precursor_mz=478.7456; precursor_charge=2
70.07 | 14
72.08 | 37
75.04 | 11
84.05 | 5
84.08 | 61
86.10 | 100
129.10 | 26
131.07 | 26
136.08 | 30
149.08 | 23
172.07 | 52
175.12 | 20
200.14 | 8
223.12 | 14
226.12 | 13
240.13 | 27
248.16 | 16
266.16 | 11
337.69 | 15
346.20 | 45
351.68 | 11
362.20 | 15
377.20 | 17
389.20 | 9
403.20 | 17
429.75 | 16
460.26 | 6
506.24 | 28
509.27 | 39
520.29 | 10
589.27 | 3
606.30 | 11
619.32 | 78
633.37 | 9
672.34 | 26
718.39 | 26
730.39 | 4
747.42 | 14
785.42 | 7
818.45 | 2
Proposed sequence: GNLYFNTK
Reliability: firm, 99%
Molecular formula: C44H65N11O13
Share of listed intensity explained: 41%
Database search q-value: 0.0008
Annotated peaks: {"y2+ +TK": 248.16, "y3+ +N": 362.20, "y4+ +F": 509.27, "y5+ +Y": 672.34, "y6+ +L": 785.42, "b2+ +GN": 172.07, "y1-H2O+": 129.10, "Imm-K-NH3": 84.08, "Imm-L/I": 86.10, "Imm-Y": 136.08}

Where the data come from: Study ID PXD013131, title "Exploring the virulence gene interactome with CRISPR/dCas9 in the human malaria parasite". The sample originates from Plasmodium falciparum 3D7. Recorded for this sample: strain: 3D7. Digestion protease: trypsin. The mass spectrometer used was Q Exactive HF-X, with HCD as the fragmentation method.